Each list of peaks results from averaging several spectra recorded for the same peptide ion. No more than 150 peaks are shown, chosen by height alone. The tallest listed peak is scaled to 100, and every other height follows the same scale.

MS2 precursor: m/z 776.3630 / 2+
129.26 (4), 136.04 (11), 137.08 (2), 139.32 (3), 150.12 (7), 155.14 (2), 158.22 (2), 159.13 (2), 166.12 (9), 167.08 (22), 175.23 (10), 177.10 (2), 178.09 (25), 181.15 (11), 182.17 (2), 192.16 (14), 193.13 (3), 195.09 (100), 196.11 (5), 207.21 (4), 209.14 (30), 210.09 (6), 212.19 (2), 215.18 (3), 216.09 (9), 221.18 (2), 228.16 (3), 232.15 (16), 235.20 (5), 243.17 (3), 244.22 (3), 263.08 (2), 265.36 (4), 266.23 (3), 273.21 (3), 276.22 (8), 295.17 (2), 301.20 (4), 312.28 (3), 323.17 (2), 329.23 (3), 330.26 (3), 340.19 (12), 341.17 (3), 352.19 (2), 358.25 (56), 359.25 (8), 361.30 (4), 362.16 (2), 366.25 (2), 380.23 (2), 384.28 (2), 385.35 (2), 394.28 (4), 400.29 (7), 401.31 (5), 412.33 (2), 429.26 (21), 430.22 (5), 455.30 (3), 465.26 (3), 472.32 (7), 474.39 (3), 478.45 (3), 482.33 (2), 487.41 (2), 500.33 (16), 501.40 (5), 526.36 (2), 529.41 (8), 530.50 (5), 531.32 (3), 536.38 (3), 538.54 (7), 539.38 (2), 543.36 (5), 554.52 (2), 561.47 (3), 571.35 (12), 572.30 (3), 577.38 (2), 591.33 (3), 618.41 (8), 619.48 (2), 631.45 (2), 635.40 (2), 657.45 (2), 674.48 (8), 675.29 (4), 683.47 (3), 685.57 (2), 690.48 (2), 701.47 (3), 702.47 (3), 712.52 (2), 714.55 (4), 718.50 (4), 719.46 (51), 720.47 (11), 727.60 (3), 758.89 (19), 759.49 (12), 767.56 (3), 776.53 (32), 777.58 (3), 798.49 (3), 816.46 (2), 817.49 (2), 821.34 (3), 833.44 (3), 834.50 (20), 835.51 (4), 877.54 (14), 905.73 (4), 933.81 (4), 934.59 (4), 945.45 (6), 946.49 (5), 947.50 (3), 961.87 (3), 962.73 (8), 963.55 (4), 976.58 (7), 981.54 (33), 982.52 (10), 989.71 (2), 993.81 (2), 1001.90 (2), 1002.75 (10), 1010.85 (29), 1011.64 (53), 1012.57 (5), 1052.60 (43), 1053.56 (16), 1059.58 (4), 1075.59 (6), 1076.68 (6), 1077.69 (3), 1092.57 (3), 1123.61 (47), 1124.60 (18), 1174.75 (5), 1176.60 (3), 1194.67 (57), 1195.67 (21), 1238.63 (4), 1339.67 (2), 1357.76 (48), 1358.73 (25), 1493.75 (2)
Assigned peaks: 195.09 b2; 1194.67 y12; 358.25 b3; 719.46 y7; 1357.76 y13; 1123.61 y11; 1052.60 y10; 981.54 y9; 1358.73 y13+i; 167.08 a2; 429.26 b4; 1195.67 y12+i; 834.50 y8; 1124.60 y11+i; 1053.56 y10+i; 500.33 b5; 232.15 y2; 340.19 b3-18; 571.35 b6; 136.04 Imm-Y; 720.47 y7+i; 175.23 y1; 982.52 y9+i; 359.25 b3+i; 618.41 y6; 472.32 a5; 430.22 b4+i; 501.40 b5+i; 835.51 y8+i; 361.30 y3; 718.50 b7; 572.30 b6+i; 1176.60 y12-18; 561.47 y5; 833.44 b8; 330.26 a3; 215.18 y2-17; 474.39 y4; 701.47 y7-18; 482.33 b5-18; 158.22 y1-17; 619.48 y6+i; 1339.67 y13-18; 177.10 b2-18
Proposed peptide: GHYAAAFDTGSIEGR - 0.99
Modified residues: none
Intensity explained: 56%
Bond coverage: 13 of 14

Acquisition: Species sampled: Zea mays. Precursor fragmentation: HCD. Low-resolution MS/MS; allow 0.5 m/z on fragment masses.